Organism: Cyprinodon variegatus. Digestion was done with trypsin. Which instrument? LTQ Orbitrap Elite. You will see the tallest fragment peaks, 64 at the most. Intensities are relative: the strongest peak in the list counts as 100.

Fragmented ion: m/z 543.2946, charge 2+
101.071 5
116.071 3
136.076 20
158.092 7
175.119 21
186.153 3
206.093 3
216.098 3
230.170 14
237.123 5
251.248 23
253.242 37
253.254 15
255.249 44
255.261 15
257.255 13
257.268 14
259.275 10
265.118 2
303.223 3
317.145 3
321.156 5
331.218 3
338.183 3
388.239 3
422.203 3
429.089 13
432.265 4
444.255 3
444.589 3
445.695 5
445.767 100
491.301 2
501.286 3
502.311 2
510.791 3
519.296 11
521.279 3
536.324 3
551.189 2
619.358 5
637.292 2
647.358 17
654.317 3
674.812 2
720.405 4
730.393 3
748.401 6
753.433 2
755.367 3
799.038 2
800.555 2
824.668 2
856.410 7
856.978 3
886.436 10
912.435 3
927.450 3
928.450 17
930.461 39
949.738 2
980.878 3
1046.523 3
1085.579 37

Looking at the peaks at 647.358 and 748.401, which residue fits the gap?
The gap amounts to 101.043; the matching residue is threonine (T) at residue mass 101.048.

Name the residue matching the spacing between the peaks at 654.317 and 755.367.
Spacing 101.050 -> threonine (T), residue mass 101.048.

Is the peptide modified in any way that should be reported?
Yes. To be listed: a TMT 6/10/11-plex tag on the N-terminus.

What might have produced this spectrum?
[TMT6plex]-TTSQTYR
Estimated probability: 99%

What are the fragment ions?
101.071 → Imm-Q
136.076 → Imm-Y
158.092 → y1-NH3+
175.119 → y1+
230.170 → intact tag
303.223 → a1+
321.156 → y2-NH3+
331.218 → b1+
338.183 → y2+
422.203 → y3-NH3+
432.265 → b2+
491.301 → a3+
501.286 → b3-H2O+
519.296 → b3+
619.358 → a4+
637.292 → y5-NH3+
647.358 → b4+
654.317 → y5+
720.405 → a5+
730.393 → b5-H2O+
748.401 → b5+
755.367 → y6+
1085.579 → precursor+

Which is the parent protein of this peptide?
Claudin 2 (A0A3Q2FED5), residues 216 to 222.

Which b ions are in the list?
b1, b2, b3, b4 and b5.

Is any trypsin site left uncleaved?
The peptide contains none.